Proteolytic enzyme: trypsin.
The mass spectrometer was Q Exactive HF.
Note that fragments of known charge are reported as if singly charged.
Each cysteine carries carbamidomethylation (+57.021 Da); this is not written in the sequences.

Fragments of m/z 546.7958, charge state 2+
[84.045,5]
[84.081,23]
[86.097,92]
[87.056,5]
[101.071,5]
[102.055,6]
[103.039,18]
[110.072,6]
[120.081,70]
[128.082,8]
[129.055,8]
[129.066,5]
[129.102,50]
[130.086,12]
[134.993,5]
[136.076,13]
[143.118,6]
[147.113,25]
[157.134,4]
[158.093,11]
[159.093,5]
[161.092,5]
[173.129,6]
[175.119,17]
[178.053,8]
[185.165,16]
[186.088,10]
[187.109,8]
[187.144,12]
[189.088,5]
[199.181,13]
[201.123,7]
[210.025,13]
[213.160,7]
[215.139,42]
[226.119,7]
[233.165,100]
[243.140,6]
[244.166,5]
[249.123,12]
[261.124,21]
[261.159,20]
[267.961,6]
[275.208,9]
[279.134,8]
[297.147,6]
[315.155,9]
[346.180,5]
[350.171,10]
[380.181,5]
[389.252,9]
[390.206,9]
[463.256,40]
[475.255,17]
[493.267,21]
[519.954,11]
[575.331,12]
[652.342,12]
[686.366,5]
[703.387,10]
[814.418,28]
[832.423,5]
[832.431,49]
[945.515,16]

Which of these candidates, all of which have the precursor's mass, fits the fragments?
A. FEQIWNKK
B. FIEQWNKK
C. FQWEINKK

Choice B (FIEQWNKK). Match counts for b and y ions: 5 for A, 9 for B and 4 for C.

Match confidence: almost certain
Fragment matches: 147.11 y1 +K, 275.21 y2 +K, 389.25 y3 +N, 575.33 y4 +W, 703.39 y5 +Q, 832.43 y6 +E, 945.52 y7 +I, 261.16 b2 +FI, 390.21 b3 +E, 129.10 y1-H2O, 130.09 y1-NH3, 686.37 y5-NH3, 814.42 y6-H2O, 233.17 a2, 84.05 immonium E-H2O, 84.08 immonium K-NH3, 86.10 immonium L/I, 87.06 immonium N, 101.07 immonium Q, 102.06 immonium E, 120.08 immonium F, 159.09 immonium W